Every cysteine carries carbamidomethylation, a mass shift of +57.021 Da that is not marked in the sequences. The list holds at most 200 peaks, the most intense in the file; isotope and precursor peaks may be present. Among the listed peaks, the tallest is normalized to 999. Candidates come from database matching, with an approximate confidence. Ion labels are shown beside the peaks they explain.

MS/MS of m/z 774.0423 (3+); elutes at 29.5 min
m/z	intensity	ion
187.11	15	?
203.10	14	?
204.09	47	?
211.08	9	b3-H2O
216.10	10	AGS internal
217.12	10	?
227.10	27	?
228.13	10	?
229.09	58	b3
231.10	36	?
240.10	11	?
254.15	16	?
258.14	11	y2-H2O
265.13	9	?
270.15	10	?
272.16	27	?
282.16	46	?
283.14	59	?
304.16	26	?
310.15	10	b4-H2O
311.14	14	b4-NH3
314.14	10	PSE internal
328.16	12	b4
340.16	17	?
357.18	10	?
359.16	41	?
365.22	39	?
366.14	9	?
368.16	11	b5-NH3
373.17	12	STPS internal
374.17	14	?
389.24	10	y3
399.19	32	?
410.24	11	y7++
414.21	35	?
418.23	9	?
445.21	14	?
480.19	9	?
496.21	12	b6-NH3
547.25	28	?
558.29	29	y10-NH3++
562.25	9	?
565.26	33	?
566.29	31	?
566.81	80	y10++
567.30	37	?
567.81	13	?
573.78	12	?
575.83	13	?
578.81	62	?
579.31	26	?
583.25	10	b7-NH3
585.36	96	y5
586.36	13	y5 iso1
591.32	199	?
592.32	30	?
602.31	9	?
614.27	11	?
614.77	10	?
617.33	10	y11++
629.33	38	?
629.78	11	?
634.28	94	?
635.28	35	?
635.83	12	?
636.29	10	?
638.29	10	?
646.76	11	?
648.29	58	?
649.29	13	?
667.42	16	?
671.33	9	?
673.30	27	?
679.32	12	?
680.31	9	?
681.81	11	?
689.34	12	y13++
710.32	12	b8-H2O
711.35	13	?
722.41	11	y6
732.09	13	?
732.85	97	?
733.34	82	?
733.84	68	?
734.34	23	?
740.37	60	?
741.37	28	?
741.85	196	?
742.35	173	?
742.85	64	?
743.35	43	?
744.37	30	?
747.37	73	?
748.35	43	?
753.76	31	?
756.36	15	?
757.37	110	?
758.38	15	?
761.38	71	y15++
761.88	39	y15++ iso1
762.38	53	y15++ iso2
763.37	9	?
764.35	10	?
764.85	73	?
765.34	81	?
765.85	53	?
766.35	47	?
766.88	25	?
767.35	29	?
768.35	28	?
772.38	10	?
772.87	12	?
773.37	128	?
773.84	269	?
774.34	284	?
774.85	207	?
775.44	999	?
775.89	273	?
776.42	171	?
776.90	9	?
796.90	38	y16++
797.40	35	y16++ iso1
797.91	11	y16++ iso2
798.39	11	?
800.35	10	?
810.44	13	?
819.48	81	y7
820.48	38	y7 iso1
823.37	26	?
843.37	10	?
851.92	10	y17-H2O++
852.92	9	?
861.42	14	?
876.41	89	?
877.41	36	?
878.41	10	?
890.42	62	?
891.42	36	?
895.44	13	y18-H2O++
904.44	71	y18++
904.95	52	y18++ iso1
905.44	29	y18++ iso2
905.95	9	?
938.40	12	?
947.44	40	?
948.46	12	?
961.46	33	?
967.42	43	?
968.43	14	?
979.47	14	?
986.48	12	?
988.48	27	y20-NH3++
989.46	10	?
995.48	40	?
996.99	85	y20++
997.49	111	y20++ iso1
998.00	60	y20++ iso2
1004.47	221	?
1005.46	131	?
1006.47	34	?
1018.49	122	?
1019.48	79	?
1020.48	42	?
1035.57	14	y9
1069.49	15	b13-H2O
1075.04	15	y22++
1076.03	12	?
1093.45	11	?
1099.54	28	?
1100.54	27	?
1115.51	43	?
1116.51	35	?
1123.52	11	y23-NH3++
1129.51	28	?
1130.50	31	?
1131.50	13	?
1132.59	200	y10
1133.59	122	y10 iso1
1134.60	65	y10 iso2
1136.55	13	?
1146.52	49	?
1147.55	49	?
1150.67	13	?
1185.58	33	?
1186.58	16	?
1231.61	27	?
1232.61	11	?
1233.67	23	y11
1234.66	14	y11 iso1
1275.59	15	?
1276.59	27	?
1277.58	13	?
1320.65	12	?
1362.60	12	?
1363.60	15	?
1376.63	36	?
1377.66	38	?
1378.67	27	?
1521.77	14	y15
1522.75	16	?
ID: GNGVGQSQAGSGSTPSEPHPVLEK
Confidence: probable, 90%
Modified residues: none | Intensity explained: 20% | Bond coverage: 14 of 23 | Protein match: YTH domain-containing family protein 2 (YTHDF2, Q9Y5A9) | Taxon: Homo sapiens | Observed mass: 2319.105 Da | Termini: one end was not made by the enzyme | Residues whose order the peaks leave open: G1-N2, G5-Q6, S7-Q8, G10-S11, G12-S13, S16-E17, P20-V21, L22-K24

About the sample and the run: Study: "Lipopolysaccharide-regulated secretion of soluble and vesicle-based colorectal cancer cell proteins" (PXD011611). This one is from Homo sapiens. Recorded for this sample: health: colorectal cancer. Proteolytic enzyme: trypsin. Spectra were acquired by HCD fragmentation; the instrument was Q Exactive.